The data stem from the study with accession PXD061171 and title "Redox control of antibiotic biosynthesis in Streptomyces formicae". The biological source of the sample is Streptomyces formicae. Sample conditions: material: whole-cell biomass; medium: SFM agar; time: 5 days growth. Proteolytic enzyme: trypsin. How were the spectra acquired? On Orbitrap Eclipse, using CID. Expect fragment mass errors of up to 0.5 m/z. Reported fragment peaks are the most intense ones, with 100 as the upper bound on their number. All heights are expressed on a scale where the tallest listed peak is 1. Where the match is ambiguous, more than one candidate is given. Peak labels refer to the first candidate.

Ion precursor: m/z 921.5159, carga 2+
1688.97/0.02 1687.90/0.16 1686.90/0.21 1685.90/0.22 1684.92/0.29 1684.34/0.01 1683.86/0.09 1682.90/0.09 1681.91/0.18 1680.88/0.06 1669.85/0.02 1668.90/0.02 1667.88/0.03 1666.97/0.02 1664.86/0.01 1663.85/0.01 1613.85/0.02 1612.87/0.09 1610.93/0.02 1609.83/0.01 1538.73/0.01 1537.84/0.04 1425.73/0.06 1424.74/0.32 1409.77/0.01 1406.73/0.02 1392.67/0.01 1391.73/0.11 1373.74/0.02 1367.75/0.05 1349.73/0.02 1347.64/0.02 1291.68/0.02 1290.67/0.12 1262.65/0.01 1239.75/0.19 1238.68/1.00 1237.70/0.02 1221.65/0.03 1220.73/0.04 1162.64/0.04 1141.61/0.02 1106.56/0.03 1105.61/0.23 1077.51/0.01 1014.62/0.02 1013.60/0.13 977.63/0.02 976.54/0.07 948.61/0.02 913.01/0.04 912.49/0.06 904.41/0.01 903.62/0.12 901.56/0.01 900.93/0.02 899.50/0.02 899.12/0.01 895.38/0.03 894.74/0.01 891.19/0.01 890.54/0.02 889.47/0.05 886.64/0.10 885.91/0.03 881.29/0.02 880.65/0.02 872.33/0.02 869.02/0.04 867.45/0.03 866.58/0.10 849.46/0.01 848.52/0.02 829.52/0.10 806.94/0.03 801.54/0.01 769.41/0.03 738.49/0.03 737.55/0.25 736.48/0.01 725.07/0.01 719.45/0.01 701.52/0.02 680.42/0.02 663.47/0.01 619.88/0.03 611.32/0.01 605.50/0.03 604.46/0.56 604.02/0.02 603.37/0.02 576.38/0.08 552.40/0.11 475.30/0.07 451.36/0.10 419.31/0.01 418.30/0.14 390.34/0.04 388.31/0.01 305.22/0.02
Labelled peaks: 451.36 y(1) +K(tmtpro); 552.40 y(2) +T; 737.55 y(4) +GQ; 866.58 y(5) +E; 1013.60 y(6) +F; 1238.68 y(8) +PQ; 619.88 y(8)²⁺; 1367.75 y(9) +E; 1424.74 y(10) +G; 418.30 b(1) +(tmtpro)-L; 475.30 b(2) +G; 604.46 b(3) +E; 829.52 b(5) +PQ; 976.54 b(6) +F; 1105.61 b(7) +E; 1162.64 b(8) +G; 1290.67 b(9) +Q; 1391.73 b(10) +T; 848.52 y(5)-H2O; 1220.73 y(8)-H2O; 390.34 a(1); 576.38 a(3); 948.61 a(6); 912.49 parent-H2O²⁺; 419.31 b(1) M+1; 605.50 b(3) M+1; 738.49 y(4) M+1; 867.45 y(5) M+1; 977.63 b(6) M+1; 1014.62 y(6) M+1; 1106.56 b(7) M+1; 1239.75 y(8) M+1; 1291.68 b(9) M+1; 1392.67 b(10) M+1; 1425.73 y(10) M+1
Shortlist:
1) (tmtpro)-LGEPQFEGQTK(tmtpro) (firm)
Monoisotopic mass: 1841.0180 Da
Mass error: -0.4 ppm
Intensity explained: 61%
Bond coverage: 9 of 10
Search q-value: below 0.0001
Source protein: DNA gyrase subunit B (gyrB, A0ABY3WC08)
Location: 379-389
Protein's organism: Streptomyces formicae
Stretches of unproven order: P4-Q5